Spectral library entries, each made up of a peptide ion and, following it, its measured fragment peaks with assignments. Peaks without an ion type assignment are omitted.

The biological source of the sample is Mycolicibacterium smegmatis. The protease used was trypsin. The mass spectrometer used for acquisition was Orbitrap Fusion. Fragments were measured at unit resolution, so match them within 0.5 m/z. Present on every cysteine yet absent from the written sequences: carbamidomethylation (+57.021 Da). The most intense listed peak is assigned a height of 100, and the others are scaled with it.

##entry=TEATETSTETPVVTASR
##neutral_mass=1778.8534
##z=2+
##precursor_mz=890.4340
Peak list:
175.15; 75 y(1)
203.19; 38 a(2)
231.16; 71 b(2)
284.16; 36 b(3)-H2O
302.13; 56 b(3)
403.18; 36 b(4)
434.37; 33 y(4)
729.45; 100 y(7)
830.50; 70 y(8)
959.54; 48 y(9)
1060.57; 51 y(10)
1147.60; 93 y(11)
1248.75; 84 y(12)
1249.66; 35 y(12) 13C
1377.77; 32 y(13)
Confidence: high, 99%

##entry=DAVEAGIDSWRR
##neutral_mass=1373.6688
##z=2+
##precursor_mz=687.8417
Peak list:
169.04; 9 b(2)-H2O
175.09; 32 y(1)
187.11; 29 b(2)
258.17; 16 a(3)
286.16; 29 b(3)
314.22; 12 y(2)-NH3
415.27; 8 b(4)
416.75; 13 y(6)^2
480.85; 36 y(8)^2
525.25; 8 b(6)-H2O
545.30; 9 y(9)^2
594.89; 10 y(10)^2
604.37; 18 y(4)
630.50; 100 y(11)^2
679.00; 11 precursor-H2O^2
702.34; 22 y(5)-NH3
832.35; 14 y(6)
833.33; 9 y(6) 13C
872.46; 10 y(7)-NH3
889.52; 9 y(7)
960.53; 8 y(8)
1072.55; 12 y(9)-NH3
1089.44; 7 y(9)
Confidence: high, 99%

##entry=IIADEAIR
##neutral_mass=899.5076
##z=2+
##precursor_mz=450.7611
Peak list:
157.15; 8 y(1)-H2O
175.11; 35 y(1)
199.23; 75 a(2)
227.18; 14 b(2)
271.18; 10 y(2)-NH3
288.20; 34 y(2)
342.27; 8 y(3)-NH3
359.20; 14 y(3)
470.33; 4 y(4)-H2O
488.32; 48 y(4)
489.35; 12 y(4) 13C
603.40; 11 y(5)
604.38; 6 y(5) 13C
674.39; 100 y(6)
675.44; 22 y(6) 13C
769.48; 5 y(7)-H2O
787.48; 22 y(7)
788.42; 5 y(7) 13C
Confidence: high, 98%

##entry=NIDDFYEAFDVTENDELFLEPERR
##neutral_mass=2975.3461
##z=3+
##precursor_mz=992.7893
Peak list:
175.21; 14 y(1)
200.12; 100 a(2)
211.15; 5 b(2)-NH3
228.12; 27 b(2)
331.24; 11 y(2)
441.19; 6 b(4)-NH3
458.18; 12 b(4)
459.11; 5 b(4) 13C
530.53; 6 y(8)^2
540.25; 9 y(4)-NH3
557.44; 18 y(4)
595.13; 25 y(9)^2
709.58; 6 y(11)^2
824.61; 11 y(13)^2
874.16; 37 y(14)^2
931.92; 24 y(15)^2
1040.79; 33 y(17)^2
1186.86; 24 y(19)^2
1260.46; 15 y(20)^2
Confidence: high, 99%